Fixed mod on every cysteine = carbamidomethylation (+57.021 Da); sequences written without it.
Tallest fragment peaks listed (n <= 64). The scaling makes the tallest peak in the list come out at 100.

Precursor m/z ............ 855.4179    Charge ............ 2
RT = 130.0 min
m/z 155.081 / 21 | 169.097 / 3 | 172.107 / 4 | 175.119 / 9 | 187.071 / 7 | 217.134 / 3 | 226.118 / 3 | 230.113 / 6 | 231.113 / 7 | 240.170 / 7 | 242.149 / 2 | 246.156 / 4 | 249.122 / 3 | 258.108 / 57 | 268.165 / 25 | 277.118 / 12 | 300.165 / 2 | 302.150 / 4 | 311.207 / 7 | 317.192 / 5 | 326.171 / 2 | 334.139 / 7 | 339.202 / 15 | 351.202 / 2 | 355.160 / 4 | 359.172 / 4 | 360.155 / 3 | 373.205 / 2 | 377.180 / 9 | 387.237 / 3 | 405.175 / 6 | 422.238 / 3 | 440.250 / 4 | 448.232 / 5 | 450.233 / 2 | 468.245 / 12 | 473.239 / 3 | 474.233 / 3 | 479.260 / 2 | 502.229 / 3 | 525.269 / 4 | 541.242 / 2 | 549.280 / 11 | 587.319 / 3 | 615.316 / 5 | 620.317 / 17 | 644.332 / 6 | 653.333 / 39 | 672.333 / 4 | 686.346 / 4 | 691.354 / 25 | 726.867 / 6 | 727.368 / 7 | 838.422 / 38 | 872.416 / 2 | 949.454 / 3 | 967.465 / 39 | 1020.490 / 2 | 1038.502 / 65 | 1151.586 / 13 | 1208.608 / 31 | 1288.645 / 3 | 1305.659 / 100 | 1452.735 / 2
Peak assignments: y1 +R = 175.119, y2 +A = 246.156, y3 +A = 317.192, y4 +M = 448.232, y5 +T = 549.280, y6 +A = 620.317, y7 +A = 691.354, y8 +F = 838.422, y9 +E = 967.465, y10 +A = 1038.502, y11 +L = 1151.586, y12 +G = 1208.608, y13 +P = 1305.659, y13^2 = 653.333, y14 +F = 1452.735, y14^2 = 726.867, b3 +AGE = 258.108, b4 +F = 405.175, b5 +P = 502.229, b7 +GL = 672.333, b9 +AE = 872.416, y3-NH3 = 300.165, y9-H2O = 949.454, y10-H2O = 1020.490, y13-H2O^2 = 644.332, b6-H2O = 541.242, a3 = 230.113, a4 = 377.180, a5 = 474.233, PG internal = 155.081, GE internal = 187.071, GLA internal = 242.149, EF-CO internal = 249.122, PGL internal = 268.165, EF internal = 277.118, FPG internal = 302.150, GEF internal = 334.139, PGLA internal = 339.202, PGLAE internal = 468.245, PGLAEF internal = 615.316, y14^2 13C = 727.368
Candidate peptides:
- AGEFPGLAEFAATMAAR (confidence 90%)
PTMs: none | Theoretical neutral mass: 1708.8243 Da | Precursor error: -1.8 ppm | Share of listed intensity explained: 88%

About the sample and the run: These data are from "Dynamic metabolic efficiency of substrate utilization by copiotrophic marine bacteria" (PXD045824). The study's record names Alteromonas macleodii and Ruegeria pomeroyi DSS-3. The sample: strain: DSS-3; material: cells; medium: acetate. The peptides come from proteins digested with trypsin. Note that the instrument was Orbitrap Fusion.